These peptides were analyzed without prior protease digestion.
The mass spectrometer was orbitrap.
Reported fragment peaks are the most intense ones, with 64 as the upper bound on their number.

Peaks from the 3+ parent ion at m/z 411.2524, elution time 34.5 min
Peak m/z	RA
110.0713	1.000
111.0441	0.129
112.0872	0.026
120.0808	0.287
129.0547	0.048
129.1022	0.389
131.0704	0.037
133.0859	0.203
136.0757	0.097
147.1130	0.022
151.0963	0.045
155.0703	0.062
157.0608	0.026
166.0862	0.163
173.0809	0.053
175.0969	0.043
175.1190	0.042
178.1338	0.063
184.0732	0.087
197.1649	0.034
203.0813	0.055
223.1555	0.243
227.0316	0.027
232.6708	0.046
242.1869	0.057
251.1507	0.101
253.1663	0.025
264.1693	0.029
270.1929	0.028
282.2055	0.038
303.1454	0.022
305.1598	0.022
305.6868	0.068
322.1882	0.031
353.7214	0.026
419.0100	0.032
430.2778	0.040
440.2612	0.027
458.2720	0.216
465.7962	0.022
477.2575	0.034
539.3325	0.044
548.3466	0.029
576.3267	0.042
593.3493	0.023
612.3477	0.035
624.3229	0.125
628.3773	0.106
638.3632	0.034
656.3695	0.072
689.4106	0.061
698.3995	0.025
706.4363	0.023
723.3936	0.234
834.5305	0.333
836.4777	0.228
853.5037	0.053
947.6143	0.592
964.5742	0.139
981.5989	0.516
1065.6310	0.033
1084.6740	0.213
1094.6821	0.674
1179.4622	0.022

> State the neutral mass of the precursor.
With 1.00728 as the proton mass, (m/z − 1.00728) × 3 = 1230.735 Da.

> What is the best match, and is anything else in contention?
- HLKIVYRRF | 99%

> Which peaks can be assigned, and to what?
imm H: 110.0713
y8: 1094.6821
y7: 981.5989
imm F: 120.0808
a2: 223.1555
y5-NH3: 723.3936
y6-NH3: 836.4777
y1: 166.0862
y7-NH3: 964.5742
y4-NH3: 624.3229
b2: 251.1507
imm Y: 136.0757
LK internal: 242.1869
y6: 853.5037
y8-NH3 2+: 539.3325
y2: 322.1882
imm R-NH3: 112.0872
y2-NH3: 305.1598

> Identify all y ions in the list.
y1, y2, y6, y7 and y8.

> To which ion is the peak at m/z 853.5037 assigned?
The m/z 853.5037 peak is y6, meaning the last 6 residues (IVYRRF), charge 1+.

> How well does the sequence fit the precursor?
The expected m/z is 411.2523, making the error +0.3 ppm.

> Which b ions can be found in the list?
b2.